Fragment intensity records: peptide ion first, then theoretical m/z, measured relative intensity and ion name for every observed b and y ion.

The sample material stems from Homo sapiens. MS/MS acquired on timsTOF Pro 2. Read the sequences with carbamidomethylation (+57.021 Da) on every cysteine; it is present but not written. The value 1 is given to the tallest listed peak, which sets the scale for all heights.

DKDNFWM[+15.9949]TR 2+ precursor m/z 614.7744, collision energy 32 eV
359.156	0.77 = b3
609.281	0.55 = y4
756.350	0.82 = y5
870.393	1.00 = y6
985.420	0.13 = y7
1054.430	0.54 = b8

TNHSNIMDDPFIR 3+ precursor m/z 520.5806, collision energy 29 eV
288.203	0.43 = y2
435.271	0.57 = y3
532.324	1.00 = y4
554.232	0.60 = b5
647.351	0.24 = y5
667.316	0.67 = b6
762.378	0.67 = y6
798.356	0.14 = b7
893.419	0.18 = y7
1028.410	0.48 = b9

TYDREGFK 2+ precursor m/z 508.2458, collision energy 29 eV
265.118	0.64 = b2
351.203	0.98 = y3
380.145	0.52 = b3
480.245	0.23 = y4
636.346	1.00 = y5
722.310	0.41 = b6
751.373	1.00 = y6
869.379	0.94 = b7
914.437	0.53 = y7

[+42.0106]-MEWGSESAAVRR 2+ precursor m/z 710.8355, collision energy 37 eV
489.180	1.00 = b3
572.363	0.83 = y5
932.491	0.84 = y9
1118.570	0.91 = y10
1246.552	0.59 = b11

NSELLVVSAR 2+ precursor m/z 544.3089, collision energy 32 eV
432.257	0.72 = y4
444.209	0.35 = b4
531.325	0.59 = y5
557.293	0.51 = b5
644.409	1.00 = y6
757.493	0.83 = y7
886.536	0.54 = y8
973.568	0.53 = y9

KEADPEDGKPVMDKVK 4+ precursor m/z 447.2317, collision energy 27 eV
329.182	0.47 = b3
374.276	0.31 = y3
444.209	0.54 = b4
489.303	0.56 = y4
541.262	0.70 = b5
558.808	0.73 = y10^2
620.344	0.29 = y5
623.329	1.00 = y11^2
671.855	0.20 = y12^2
719.412	0.48 = y6
729.369	0.37 = y13^2
785.331	0.16 = b7
816.465	0.70 = y7
1245.651	0.45 = y11

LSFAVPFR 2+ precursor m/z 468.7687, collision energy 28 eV
419.229	0.11 = b4
419.240	0.46 = y3
518.297	0.18 = b5
518.309	0.54 = y4
589.346	0.30 = y5
736.414	0.48 = y6
823.446	1.00 = y7

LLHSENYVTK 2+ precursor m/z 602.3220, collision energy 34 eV
364.234	1.00 = b3
510.292	0.47 = y4
694.352	0.47 = b6
753.378	0.68 = y6
840.410	0.52 = y7
857.415	0.32 = b7
956.484	0.63 = b8
977.469	0.83 = y8

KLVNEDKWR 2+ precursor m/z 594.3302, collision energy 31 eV
489.293	0.85 = y3
584.340	1.00 = b5
604.320	0.71 = y4
847.406	0.87 = y6
946.474	0.43 = y7
1059.558	0.71 = y8

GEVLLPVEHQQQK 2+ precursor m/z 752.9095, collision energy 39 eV
286.140	0.27 = b3
399.224	0.36 = b4
403.230	0.33 = y3
512.308	0.40 = b5
531.289	0.18 = y4
668.347	0.24 = y5
797.390	0.03 = y6
896.458	0.24 = y7
993.511	1.00 = y8
1102.589	0.11 = b10
1106.595	0.26 = y9
1219.679	0.26 = y10